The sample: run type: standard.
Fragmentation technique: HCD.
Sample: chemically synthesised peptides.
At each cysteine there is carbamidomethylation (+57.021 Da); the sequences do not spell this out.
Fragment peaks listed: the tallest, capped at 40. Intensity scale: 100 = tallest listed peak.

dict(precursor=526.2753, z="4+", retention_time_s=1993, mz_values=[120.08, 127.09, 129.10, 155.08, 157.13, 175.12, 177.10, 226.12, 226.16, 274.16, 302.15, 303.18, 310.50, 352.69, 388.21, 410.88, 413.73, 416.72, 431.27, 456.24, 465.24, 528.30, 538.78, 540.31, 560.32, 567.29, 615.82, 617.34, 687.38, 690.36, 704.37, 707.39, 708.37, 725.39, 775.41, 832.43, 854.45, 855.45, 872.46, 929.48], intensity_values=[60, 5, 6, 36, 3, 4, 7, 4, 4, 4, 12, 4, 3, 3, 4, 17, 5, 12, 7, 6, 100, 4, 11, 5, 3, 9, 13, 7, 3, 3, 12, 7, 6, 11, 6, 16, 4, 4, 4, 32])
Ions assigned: y1 (175.12); y4 (431.27); y5 (560.32); y6 (617.34); y7 (704.37); y7^2 (352.69); y8 (775.41); y8^2 (388.21); y9 (832.43); y9^2 (416.72); y10 (929.48); y10^2 (465.24); y10^3 (310.50); y11^2 (538.78); y12^2 (567.29); y13^2 (615.82); y13^3 (410.88); b8 (725.39); b9 (872.46); y10-18^2 (456.24); b5-17^2 (226.12); b8-18 (707.39); b8-17 (708.37); b9-18 (854.45); int(GP-28) (127.09); int(GP) (155.08); int(PK) (226.16); int(GFP) (302.15); int(PKGSLG) (540.31); Imm-F (120.08)
What it could be: {"QGPKGSLGFPGFPGASGEKGAR": 0.99}
Mods: none; Error: +0.8 ppm; Bond coverage: 12 of 21; Order not fixed by the main ion series: Q1-G8, K19-A21